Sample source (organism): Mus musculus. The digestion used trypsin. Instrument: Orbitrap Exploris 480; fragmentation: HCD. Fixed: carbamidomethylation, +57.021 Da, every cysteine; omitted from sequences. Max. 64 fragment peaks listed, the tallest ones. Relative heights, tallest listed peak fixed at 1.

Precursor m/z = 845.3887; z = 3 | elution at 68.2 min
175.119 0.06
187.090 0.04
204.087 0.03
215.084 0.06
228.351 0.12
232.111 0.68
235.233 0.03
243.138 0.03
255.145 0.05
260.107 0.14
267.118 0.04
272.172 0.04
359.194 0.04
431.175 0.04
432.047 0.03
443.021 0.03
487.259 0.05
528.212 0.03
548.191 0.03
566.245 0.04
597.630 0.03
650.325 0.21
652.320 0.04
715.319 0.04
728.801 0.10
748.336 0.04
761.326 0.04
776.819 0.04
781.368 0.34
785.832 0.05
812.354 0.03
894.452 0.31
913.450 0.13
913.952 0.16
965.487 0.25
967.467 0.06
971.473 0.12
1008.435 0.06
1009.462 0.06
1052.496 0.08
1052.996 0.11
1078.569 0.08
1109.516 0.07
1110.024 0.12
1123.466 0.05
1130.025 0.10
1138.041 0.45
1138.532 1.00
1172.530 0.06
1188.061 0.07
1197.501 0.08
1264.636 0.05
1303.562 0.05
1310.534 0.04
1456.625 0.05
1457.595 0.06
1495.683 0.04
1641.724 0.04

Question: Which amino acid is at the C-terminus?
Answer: The residue is arginine (R).

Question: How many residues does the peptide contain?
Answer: Its length is 22 residues.

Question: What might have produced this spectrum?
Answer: CVGNYDNRGSFGELALMYNTPR, firm, 99%

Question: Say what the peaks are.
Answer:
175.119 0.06 y1
187.090 0.04 n/a
204.087 0.03 n/a
215.084 0.06 n/a
228.351 0.12 n/a
232.111 0.68 a2
235.233 0.03 n/a
243.138 0.03 n/a
255.145 0.05 y2-NH3
260.107 0.14 b2
267.118 0.04 n/a
272.172 0.04 y2
359.194 0.04 n/a
431.175 0.04 b4
432.047 0.03 n/a
443.021 0.03 n/a
487.259 0.05 y4
528.212 0.03 n/a
548.191 0.03 n/a
566.245 0.04 n/a
597.630 0.03 n/a
650.325 0.21 y5
652.320 0.04 n/a
715.319 0.04 n/a
728.801 0.10 b13++
748.336 0.04 n/a
761.326 0.04 n/a
776.819 0.04 b14-NH3++
781.368 0.34 y6
785.832 0.05 n/a
812.354 0.03 b15-NH3++
894.452 0.31 y7
913.450 0.13 y16++
913.952 0.16 y16++ isotope
965.487 0.25 y8
967.467 0.06 n/a
971.473 0.12 n/a
1008.435 0.06 n/a
1009.462 0.06 n/a
1052.496 0.08 y18++
1052.996 0.11 y18++ isotope
1078.569 0.08 y9
1109.516 0.07 y19++
1110.024 0.12 y19++ isotope
1123.466 0.05 b10
1130.025 0.10 n/a
1138.041 0.45 y20++
1138.532 1.00 n/a
1172.530 0.06 n/a
1188.061 0.07 n/a
1197.501 0.08 n/a
1264.636 0.05 y11
1303.562 0.05 n/a
1310.534 0.04 b12-NH3
1456.625 0.05 n/a
1457.595 0.06 n/a
1495.683 0.04 n/a
1641.724 0.04 n/a

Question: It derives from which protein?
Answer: cAMP-dependent protein kinase type II-beta regulatory subunit (Prkar2b, P31324), residues 209 to 230.